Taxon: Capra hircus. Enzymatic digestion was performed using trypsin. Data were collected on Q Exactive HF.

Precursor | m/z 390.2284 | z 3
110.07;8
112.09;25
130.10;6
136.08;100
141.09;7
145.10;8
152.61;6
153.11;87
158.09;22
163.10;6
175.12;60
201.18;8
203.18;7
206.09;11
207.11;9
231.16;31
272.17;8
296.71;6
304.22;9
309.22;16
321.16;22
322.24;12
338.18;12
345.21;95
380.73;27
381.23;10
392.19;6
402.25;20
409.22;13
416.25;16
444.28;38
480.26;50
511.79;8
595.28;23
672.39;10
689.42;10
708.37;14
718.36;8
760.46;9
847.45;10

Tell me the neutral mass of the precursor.
In daltons, 1167.663, from (m/z − 1.00728) × 3.

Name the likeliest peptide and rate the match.
(+304.21)-RLDAAYR
Assignment confidence: secure
Other candidates: none

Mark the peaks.
  175.12 y1
  338.18 y2
  409.22 y3
  480.26 y4
  595.28 y5
  708.37 y6
  231.16 b1^2
  689.42 b3
  345.21 b3^2
  760.46 b4
  380.73 b4^2
  416.25 b5^2
  158.09 y1-17
  321.16 y2-17
  392.19 y3-17
  672.39 b3-17
  112.09 imm(R-17)
  136.08 imm(Y)

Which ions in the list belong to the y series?
y1, y2, y3, y4, y5 and y6.